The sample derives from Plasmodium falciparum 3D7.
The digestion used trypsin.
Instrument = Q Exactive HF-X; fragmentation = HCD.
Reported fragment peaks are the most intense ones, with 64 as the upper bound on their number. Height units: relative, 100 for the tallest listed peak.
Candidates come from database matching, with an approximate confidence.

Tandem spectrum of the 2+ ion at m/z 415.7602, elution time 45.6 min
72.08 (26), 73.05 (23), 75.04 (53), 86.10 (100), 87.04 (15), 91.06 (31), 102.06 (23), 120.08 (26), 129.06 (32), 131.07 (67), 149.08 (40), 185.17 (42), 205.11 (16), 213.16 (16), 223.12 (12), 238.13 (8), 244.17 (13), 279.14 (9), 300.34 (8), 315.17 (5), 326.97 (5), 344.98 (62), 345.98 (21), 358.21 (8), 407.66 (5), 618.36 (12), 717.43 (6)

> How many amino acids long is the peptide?
A total of 7 residues.

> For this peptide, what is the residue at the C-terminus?
Lysine (K).

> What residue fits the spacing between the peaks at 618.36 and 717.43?
The distance between the peaks is 99.07, which fits the residue mass of valine (V), 99.07.

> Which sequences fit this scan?
IVFINPK (90%)

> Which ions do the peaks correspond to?
86.10 [imm. L/I]; 185.17 [a2+]; 120.08 [imm. F]; 72.08 [imm. V]; 213.16 [b2+]; 244.17 [y2+]; 618.36 [y5+]; 358.21 [y3+]; 717.43 [y6+]